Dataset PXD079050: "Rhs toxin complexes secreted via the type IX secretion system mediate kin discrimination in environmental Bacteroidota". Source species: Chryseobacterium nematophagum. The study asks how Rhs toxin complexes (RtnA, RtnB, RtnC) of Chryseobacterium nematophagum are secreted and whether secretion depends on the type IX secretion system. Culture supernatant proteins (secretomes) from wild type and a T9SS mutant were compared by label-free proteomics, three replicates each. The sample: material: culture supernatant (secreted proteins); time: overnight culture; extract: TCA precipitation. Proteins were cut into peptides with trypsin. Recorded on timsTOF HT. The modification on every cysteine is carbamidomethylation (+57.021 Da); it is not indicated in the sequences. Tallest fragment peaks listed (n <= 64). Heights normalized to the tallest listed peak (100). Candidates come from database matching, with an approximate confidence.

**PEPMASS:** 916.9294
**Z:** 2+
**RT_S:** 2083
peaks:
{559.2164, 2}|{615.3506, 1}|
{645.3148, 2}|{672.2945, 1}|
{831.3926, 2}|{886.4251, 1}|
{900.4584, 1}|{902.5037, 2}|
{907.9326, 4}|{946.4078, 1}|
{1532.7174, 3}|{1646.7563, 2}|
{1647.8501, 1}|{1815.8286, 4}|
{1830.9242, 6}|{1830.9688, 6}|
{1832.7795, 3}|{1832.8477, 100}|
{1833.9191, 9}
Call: WNEEISKDWGGQPMR (90%)
Precursor mass error: +7.1 ppm
Cleavages seen: 7 of 14
Interpreted peaks: y_6 at 645.3148; y_7 at 831.3926; y_8 at 946.4078; y_13 at 1532.7174; y_14 at 1646.7563; b_4 at 559.2164; b_5 at 672.2945; precursor at 1832.8477